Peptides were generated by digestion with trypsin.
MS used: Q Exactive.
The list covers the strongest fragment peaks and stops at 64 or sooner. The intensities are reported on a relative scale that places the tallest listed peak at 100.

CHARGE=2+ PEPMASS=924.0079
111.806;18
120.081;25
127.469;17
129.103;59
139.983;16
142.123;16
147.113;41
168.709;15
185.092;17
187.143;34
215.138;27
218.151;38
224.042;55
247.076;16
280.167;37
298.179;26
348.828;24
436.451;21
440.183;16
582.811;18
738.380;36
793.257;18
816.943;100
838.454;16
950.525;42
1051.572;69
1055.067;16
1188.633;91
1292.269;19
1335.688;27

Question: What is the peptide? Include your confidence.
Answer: LTPSLFHTIVNTASFAK
Match confidence: 0.99

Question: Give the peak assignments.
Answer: 816.943 = y15^2+; 1188.633 = y11; 1051.572 = y10; 129.103 = y1-18; 950.525 = y9; 147.113 = y1; 218.151 = y2; 738.380 = y7; 187.143 = a2; 215.138 = b2; 1335.688 = y12; 120.081 = F immonium; 185.092 = int PS

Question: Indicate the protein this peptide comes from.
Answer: Surfactin synthase subunit 2 (srfAB, Q04747), residues 1734 to 1750.

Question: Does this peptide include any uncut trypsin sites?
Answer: Count: 0.

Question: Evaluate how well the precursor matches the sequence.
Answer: The error is +1.3 ppm relative to the theoretical m/z of 924.0067.